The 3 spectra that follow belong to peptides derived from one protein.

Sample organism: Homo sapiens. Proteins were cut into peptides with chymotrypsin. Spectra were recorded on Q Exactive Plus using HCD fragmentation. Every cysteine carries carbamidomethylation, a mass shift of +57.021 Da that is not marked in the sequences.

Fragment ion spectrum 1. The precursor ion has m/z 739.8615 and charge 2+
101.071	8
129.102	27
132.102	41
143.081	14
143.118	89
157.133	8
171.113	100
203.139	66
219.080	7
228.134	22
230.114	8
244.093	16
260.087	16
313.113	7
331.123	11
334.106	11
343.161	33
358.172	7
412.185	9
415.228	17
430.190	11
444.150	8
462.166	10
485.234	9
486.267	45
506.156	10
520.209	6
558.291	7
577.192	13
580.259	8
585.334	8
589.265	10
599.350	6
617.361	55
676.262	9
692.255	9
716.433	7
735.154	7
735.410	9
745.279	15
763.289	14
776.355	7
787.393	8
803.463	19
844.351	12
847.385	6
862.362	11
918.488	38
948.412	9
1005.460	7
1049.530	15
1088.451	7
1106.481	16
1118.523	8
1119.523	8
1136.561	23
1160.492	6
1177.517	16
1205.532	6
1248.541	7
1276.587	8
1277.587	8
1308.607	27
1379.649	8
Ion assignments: 171.113 -> b2 | 143.118 -> a2 | 203.139 -> y2 | 617.361 -> y6 | 132.102 -> y1 | 918.488 -> y9 | 343.161 -> b4 | 1308.607 -> y13 | 1136.561 -> y11 | 228.134 -> b3 | 803.463 -> y8 | 415.228 -> int. KQSA | 244.093 -> int. AGD | 260.087 -> int. GDS | 745.279 -> b8-H2O | 1049.530 -> y10 | 143.081 -> int. AA | 763.289 -> b8 | 844.351 -> b9-H2O | 331.123 -> int. AGDS | 862.362 -> b9 | 430.190 -> b5 | 334.106 -> int. DSM | 676.262 -> b7 | 412.185 -> b5-H2O | 101.071 -> immonium Q | 1119.523 -> b11 isotope | 230.114 -> int. SAA | 1118.523 -> b11 | 1277.587 -> b13 isotope | 1276.587 -> b13 | 1379.649 -> y14 | 358.172 -> int. QSAA | 716.433 -> y7 | 219.080 -> int. SM | 599.350 -> y6-H2O
Proposed sequence: VAGDSMDSVKQSAAL
Probability: 99%

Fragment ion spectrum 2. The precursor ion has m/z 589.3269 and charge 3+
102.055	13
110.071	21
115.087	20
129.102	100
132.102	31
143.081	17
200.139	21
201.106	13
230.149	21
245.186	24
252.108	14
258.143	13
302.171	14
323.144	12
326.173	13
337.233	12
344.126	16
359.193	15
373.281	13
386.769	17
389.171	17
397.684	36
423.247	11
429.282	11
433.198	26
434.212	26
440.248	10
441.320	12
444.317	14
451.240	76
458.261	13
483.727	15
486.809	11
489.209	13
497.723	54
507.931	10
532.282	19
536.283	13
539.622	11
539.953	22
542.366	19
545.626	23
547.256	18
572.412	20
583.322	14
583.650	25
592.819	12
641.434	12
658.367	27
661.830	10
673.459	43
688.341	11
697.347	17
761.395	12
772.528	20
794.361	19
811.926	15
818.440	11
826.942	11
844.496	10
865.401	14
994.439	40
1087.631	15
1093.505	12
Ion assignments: 451.240 -> b4 | 497.723 -> b9 2+ | 673.459 -> y6 | 994.439 -> b9 | 397.684 -> b7 2+ | 132.102 -> y1 | 658.367 -> y12 2+ | 433.198 -> b8 2+ | 434.212 -> b4-NH3 | 583.650 -> precursor-NH3 3+ | 245.186 -> y2 | 110.071 -> immonium H | 230.149 -> int. TK | 200.139 -> b2 | 772.528 -> y7 | 572.412 -> y5 | 794.361 -> b7 | 547.256 -> b10 2+ | 389.171 -> b7-NH3 2+ | 386.769 -> y7 2+ | 697.347 -> b13 2+ | 344.126 -> int. PMD | 1087.631 -> y10 | 252.108 -> int. NH | 444.317 -> y4 | 583.322 -> precursor-H2O 3+ | 865.401 -> b8 | 489.209 -> b9-NH3 2+ | 373.281 -> y3 | 458.261 -> int. EVTK | 102.055 -> immonium E | 1093.505 -> b10 | 337.233 -> y6 2+ | 441.320 -> int. KAKL | 761.395 -> b14 2+ | 323.144 -> int. ANH | 429.282 -> int. TKAK | 423.247 -> a4 | 486.809 -> y9 2+ | 688.341 -> b13-H2O 2+ | 661.830 -> b12 2+
Proposed sequence: KANHPMDAEVTKAKLL
Probability: 99%

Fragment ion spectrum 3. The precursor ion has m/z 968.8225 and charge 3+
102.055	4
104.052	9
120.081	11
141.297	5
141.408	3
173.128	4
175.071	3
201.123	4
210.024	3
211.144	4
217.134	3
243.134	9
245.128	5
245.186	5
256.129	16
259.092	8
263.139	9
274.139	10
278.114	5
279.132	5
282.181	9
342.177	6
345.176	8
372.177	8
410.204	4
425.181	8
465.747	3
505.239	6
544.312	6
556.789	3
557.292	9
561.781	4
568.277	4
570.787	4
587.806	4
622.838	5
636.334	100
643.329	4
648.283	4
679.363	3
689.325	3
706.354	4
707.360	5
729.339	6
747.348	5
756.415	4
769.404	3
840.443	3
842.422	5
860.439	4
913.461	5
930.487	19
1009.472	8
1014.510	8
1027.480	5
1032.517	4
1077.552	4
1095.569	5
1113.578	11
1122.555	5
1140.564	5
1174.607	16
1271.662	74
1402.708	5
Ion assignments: 636.334 -> y11 2+ | 1271.662 -> y11 | 930.487 -> y8 | 1174.607 -> y10 | 256.129 -> b3-H2O | 120.081 -> immonium F | 1113.578 -> b12-H2O | 274.139 -> b3 | 243.134 -> int. LE | 104.052 -> immonium M | 345.176 -> b4 | 372.177 -> int. LEE | 1014.510 -> b11-H2O | 259.092 -> int. EE | 342.177 -> int. PPF | 729.339 -> b8-H2O | 747.348 -> b8 | 245.186 -> y2 | 913.461 -> b10-H2O | 842.422 -> b9-H2O | 1402.708 -> y12 | 245.128 -> int. PF | 587.806 -> y10 2+ | 1077.552 -> y9 | 201.123 -> int. TV | 860.439 -> b9 | 173.128 -> int. TV-CO | 648.283 -> b7 | 568.277 -> int. PPFPE | 1032.517 -> b11 | 102.055 -> immonium E | 217.134 -> int. PF-CO | 175.071 -> b2 | 465.747 -> y8 2+
Proposed sequence: SSVASTDVLATVLEEMPPFPERESSIL
Probability: 99%

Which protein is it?
AP-2 complex subunit alpha-1 (AP2A1, O95782).

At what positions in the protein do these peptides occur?
VAGDSMDSVKQSAAL (156-170), SSVASTDVLATVLEEMPPFPERESSIL (587-613), KANHPMDAEVTKAKLL (894-909).

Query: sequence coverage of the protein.
The coverage comes to 58 of 977 residues, or 6%.